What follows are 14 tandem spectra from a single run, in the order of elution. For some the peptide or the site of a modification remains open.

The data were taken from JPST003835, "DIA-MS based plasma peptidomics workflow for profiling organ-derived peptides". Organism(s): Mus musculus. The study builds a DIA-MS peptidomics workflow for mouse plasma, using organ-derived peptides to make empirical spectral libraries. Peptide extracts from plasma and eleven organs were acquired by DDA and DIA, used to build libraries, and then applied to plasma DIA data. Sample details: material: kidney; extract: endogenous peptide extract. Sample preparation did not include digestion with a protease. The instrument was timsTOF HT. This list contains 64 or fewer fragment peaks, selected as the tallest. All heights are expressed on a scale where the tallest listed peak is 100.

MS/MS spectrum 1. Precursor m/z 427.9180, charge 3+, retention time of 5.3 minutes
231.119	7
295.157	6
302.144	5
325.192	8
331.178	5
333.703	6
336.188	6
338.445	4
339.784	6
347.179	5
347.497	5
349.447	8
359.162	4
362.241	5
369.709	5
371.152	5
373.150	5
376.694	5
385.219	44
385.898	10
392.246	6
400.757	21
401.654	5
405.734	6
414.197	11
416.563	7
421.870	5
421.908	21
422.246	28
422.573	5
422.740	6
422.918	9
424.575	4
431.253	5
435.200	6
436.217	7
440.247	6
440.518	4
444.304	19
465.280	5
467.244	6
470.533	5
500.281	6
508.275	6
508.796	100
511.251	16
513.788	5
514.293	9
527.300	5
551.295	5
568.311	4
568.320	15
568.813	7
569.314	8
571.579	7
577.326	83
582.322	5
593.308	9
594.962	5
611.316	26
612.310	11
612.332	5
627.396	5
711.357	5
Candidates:
1. KHSELKDRLR (prob. 0.95)
PTMs: none
Calculated monoisotopic mass: 1280.7313 Da
Mass error: +0.7 ppm
Fragment assignments:
385.219 → y(9)^3+
392.246 → y(6)-NH3^2+
400.757 → y(6)^2+
422.246 → precursor-NH3^3+
444.304 → y(3)
465.280 → y(7)^2+
500.281 → y(8)-NH3^2+
508.796 → y(8)^2+
568.320 → y(9)-H2O^2+
568.813 → y(9)-NH3^2+
569.314 → y(9)-NH3^2+ iso1
577.326 → y(9)^2+

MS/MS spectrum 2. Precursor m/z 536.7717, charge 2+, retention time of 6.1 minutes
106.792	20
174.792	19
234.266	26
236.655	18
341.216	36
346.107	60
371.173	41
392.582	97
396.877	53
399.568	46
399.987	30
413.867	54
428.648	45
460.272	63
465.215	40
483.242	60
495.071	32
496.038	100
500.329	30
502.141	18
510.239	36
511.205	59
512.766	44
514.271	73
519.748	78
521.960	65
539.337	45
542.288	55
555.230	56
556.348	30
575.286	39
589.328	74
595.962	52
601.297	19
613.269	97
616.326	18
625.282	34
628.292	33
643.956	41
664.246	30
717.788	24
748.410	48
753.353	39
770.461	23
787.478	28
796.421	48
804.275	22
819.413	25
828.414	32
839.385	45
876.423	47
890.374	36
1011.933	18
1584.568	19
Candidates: unidentified

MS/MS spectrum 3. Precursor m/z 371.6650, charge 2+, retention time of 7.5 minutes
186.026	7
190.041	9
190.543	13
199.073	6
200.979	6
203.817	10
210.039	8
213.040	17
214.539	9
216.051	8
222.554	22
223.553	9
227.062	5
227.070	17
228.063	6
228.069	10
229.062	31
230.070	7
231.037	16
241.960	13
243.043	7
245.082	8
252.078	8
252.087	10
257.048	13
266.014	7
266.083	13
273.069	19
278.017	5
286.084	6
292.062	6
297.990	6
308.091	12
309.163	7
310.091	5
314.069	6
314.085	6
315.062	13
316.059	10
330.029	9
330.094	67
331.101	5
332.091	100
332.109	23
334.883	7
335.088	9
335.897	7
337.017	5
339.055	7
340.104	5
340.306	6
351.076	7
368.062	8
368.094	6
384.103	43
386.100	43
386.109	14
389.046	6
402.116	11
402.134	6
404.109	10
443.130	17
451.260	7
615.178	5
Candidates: unassigned

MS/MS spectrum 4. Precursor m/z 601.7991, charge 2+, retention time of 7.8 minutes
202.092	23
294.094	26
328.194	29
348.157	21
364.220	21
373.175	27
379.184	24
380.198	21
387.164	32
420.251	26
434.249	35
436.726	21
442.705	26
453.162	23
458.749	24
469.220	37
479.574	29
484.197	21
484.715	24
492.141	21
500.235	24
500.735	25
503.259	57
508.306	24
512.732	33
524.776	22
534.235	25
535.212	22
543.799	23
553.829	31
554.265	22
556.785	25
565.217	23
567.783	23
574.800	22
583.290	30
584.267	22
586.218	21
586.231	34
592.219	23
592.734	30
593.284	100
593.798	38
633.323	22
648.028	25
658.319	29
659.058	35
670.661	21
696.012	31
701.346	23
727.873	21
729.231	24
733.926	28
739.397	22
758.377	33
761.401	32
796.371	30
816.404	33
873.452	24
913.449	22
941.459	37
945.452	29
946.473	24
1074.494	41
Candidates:
1. KEETDPLQDK (prob. 0.70)
Fragment assignments:
373.175 → y(3)-NH3
586.231 → b(5)-NH3
593.284 → precursor-NH3^2+
796.371 → b(7)-NH3
816.404 → y(7)
941.459 → b(8)
945.452 → y(8)
1074.494 → y(9)

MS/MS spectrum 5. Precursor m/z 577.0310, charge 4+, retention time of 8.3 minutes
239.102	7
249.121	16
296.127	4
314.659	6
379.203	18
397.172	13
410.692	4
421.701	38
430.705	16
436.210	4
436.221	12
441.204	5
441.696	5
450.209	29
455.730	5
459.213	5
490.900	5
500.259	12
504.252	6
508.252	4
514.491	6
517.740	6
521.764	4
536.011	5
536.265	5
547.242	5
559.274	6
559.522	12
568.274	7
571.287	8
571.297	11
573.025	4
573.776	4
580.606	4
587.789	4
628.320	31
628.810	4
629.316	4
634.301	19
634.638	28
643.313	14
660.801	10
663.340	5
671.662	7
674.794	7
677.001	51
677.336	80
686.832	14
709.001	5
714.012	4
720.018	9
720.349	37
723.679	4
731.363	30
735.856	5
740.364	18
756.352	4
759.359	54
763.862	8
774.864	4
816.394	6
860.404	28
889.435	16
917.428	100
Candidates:
1. FEKSRMGPSGGEGVEPERREA (prob. 0.90)
PTMs: none
Calculated monoisotopic mass: 2304.0917 Da
Mass error: +1.4 ppm
Fragment assignments:
249.121 → a(2)
379.203 → y(6)^2+
521.764 → y(9)^2+
571.297 → int ERRE
634.301 → y(18)^3+
634.638 → y(18)^3+ iso1
643.313 → y(12)^2+
660.801 → b(13)^2+
677.001 → y(19)^3+
677.336 → y(19)^3+ iso1
686.832 → y(13)^2+
720.018 → y(20)^3+
740.364 → y(6)-NH3
763.862 → y(15)^2+
774.864 → b(15)^2+

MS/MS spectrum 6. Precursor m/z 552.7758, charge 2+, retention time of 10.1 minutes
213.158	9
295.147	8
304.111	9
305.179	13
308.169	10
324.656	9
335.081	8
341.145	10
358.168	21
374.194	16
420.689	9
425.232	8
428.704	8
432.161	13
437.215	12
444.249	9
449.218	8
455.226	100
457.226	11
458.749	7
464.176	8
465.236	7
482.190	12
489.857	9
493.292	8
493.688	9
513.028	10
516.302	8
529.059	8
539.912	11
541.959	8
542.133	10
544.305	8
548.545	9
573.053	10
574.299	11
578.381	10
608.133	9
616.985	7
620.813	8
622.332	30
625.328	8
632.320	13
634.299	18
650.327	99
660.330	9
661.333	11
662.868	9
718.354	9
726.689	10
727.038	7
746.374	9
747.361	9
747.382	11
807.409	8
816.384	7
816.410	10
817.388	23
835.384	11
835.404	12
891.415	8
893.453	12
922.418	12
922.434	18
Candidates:
1. GLHENVPPAGN (prob. 0.85)
PTMs: none
Calculated monoisotopic mass: 1103.5360 Da
Mass error: +1.0 ppm
Fragment assignments:
308.169 → b(3)
341.145 → y(4)-NH3
374.194 → b(7)^2+
437.215 → b(4)
455.226 → y(5)
622.332 → a(6)
632.320 → b(6)-H2O
650.327 → b(6)
747.382 → b(7)

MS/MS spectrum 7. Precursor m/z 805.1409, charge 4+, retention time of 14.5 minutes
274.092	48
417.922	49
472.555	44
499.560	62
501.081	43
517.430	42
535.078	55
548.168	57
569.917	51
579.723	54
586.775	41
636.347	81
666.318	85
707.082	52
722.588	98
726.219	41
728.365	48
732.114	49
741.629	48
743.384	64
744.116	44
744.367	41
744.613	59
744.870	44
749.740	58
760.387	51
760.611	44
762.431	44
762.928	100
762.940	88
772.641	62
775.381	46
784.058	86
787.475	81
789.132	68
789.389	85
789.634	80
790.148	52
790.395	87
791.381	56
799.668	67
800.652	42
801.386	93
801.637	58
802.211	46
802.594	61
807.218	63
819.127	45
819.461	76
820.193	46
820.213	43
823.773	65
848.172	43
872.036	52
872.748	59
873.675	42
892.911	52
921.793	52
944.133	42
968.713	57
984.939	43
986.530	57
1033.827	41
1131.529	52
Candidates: unidentified

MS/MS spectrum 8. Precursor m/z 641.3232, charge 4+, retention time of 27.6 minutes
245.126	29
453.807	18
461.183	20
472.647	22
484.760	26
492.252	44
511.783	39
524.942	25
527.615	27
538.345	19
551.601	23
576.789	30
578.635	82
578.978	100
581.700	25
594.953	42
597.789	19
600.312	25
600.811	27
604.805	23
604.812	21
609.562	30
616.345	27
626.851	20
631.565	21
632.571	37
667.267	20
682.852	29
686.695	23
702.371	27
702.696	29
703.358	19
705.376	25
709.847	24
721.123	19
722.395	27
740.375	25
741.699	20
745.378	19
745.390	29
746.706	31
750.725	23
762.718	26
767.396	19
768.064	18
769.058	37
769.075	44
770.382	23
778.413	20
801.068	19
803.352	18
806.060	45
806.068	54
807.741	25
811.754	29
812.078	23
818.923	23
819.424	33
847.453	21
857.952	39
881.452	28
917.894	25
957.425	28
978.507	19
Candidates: none found

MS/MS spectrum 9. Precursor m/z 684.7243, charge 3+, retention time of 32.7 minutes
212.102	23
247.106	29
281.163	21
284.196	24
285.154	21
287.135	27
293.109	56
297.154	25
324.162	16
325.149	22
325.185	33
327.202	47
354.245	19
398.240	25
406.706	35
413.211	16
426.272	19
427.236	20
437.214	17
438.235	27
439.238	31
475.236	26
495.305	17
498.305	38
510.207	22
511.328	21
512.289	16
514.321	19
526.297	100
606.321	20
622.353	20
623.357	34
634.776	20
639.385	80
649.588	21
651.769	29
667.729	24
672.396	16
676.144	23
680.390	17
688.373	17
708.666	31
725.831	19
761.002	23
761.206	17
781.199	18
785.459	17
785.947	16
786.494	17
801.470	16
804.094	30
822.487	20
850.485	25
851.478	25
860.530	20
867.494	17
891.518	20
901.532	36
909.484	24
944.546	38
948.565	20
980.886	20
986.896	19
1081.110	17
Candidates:
1. PDVRKPASRKFFPITFF-[-0.9840] (prob. 0.70)
Fragment assignments:
413.211 → y(3)
526.297 → y(4)
623.357 → y(5)
680.390 → y(11)^2+
851.478 → b(8)
944.546 → b(16)^2+

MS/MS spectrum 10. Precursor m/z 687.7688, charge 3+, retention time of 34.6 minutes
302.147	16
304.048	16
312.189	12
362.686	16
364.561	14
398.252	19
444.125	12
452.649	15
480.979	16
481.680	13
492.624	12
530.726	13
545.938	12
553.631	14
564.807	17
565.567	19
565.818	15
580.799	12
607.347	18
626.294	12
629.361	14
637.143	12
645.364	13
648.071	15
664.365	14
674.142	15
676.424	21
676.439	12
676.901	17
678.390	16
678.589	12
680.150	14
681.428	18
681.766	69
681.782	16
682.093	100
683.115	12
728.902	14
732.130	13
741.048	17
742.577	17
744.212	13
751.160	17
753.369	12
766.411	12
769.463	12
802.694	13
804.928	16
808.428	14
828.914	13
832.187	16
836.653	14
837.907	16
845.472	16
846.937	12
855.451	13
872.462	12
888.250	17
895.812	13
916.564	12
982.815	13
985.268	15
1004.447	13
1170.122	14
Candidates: no confident match

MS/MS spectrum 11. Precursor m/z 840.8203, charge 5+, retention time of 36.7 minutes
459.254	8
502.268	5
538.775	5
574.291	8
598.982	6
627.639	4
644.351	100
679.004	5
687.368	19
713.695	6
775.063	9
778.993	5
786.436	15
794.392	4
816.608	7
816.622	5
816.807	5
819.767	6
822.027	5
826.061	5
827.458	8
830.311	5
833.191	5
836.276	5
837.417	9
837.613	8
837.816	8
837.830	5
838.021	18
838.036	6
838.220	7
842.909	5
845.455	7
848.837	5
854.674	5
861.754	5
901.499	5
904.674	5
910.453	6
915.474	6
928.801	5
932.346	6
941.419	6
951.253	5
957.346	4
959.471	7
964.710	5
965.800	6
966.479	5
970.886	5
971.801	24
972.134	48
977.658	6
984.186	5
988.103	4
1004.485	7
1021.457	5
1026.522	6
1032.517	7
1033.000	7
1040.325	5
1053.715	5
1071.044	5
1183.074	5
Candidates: unknown

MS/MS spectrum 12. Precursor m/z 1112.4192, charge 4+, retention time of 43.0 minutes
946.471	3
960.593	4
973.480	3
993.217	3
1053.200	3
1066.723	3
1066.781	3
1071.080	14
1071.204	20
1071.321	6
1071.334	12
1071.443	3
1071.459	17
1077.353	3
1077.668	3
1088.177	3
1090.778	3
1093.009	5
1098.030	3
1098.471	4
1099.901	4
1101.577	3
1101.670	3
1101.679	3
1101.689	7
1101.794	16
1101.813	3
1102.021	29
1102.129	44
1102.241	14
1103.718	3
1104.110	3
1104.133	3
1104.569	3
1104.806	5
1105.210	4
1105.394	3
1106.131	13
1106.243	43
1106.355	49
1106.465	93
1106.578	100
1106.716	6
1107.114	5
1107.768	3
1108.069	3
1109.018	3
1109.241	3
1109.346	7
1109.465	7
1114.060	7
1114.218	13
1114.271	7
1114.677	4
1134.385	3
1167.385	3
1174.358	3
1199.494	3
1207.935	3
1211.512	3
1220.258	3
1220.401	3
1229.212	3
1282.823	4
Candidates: no peptide assigned

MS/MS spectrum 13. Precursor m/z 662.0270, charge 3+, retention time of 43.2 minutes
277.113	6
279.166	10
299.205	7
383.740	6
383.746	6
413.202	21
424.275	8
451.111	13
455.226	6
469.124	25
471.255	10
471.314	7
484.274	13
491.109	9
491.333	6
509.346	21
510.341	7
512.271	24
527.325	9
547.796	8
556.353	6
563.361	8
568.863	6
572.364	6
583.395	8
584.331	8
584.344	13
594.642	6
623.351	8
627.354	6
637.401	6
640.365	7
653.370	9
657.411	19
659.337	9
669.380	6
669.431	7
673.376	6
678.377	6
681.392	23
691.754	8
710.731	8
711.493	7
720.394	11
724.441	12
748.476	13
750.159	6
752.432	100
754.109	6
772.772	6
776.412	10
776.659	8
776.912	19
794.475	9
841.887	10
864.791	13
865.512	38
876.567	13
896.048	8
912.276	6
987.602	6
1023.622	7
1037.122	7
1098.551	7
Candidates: not identified

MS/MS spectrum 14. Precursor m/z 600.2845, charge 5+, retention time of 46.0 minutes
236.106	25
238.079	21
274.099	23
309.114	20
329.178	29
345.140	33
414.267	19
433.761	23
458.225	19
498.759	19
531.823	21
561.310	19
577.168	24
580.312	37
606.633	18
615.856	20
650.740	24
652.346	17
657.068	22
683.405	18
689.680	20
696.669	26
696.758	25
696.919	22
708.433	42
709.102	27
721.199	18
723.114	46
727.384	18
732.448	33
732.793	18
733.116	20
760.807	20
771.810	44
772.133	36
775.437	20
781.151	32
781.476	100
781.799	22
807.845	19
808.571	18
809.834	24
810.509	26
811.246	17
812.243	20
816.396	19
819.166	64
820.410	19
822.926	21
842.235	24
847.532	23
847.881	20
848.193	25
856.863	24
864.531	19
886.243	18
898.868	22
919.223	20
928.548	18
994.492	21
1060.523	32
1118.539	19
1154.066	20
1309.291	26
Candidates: unidentified